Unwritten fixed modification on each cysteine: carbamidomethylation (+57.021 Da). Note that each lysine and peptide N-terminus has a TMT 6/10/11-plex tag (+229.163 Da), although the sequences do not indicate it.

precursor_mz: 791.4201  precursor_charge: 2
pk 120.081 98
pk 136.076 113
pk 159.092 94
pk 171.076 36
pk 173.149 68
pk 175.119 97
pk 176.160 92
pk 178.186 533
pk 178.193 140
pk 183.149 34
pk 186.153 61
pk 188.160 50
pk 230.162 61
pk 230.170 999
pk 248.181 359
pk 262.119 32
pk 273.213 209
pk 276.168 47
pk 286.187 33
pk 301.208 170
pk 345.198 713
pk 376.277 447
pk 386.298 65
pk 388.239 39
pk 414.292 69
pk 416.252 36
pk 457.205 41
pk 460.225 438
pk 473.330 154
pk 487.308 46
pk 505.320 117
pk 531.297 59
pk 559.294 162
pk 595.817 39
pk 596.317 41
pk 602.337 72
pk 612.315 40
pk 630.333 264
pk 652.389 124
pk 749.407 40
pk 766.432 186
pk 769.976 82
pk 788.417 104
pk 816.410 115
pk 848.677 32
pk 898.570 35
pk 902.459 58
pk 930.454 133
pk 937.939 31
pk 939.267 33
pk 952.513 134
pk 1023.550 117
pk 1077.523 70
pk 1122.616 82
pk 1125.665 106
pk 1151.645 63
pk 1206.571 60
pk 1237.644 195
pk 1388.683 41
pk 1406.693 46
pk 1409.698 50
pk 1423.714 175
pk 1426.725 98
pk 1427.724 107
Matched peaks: 376.277 y1 +K; 505.320 y2 +E; 652.389 y3 +F; 766.432 y4 +N; 952.513 y5 +W; 1023.550 y6 +A; 1122.616 y7 +V; 1237.644 y8 +D; 345.198 b1 +N[Deamidated]; 460.225 b2 +D; 559.294 b3 +V; 630.333 b4 +A; 816.410 b5 +W; 930.454 b6 +N; 1077.523 b7 +F; 1206.571 b8 +E; 487.308 y2-H2O; 749.407 y4-NH3; 612.315 b4-H2O; 531.297 a3; 602.337 a4; 788.417 a5; 902.459 a6; 262.119 internal NF; 120.081 imm(F); 159.092 imm(W); 230.170 cleaved tag
Peptide candidates:
* N[Deamidated]DVAWNFEK (99%)
Modifications: deamidation on N1 | Monoisotopic mass: 1580.8241 Da | Cleavages seen: 8 of 8

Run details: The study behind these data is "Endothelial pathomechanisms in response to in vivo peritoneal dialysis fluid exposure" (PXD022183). Derived from Homo sapiens. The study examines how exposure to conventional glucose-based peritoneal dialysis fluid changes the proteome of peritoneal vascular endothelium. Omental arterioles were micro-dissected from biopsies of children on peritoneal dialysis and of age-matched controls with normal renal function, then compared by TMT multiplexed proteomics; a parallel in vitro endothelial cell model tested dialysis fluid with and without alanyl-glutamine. Micro-dissected arteriolar rings lysed in urea/thiourea/CHAPS buffer, FASP tryptic digestion, TMT 10-plex labelling, pooled, high-pH reverse-phase offline fractionation, low-pH nano-LC-MS/MS with data-dependent top-15 HCD on Orbitrap. Protease: trypsin. Instrument: Q Exactive; fragmentation: HCD.